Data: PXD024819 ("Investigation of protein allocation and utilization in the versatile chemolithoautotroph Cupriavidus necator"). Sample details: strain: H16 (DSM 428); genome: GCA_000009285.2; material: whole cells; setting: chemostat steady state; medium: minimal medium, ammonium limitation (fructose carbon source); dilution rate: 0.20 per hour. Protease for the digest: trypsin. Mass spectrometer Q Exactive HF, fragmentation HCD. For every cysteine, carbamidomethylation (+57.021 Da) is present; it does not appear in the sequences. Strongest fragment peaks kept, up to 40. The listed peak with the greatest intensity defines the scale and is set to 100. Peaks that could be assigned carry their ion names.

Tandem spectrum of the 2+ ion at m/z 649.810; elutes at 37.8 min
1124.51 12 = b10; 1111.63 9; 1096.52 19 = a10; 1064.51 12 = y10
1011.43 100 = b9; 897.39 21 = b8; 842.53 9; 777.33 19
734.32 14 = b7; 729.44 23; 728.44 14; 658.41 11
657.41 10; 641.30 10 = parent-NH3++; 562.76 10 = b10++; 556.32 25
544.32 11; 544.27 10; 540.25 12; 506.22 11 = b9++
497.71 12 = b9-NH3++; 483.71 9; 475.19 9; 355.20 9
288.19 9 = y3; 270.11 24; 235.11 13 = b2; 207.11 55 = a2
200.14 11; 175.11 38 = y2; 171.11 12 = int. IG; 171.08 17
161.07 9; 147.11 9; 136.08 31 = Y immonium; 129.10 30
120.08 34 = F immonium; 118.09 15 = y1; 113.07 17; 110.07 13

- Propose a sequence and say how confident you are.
  SFDGRGNYNIGV (confident, 99%)

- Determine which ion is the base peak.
  m/z: 1011.43 | Ion: b9 | Description: the first 9 residues (SFDGRGNYN), charge 1+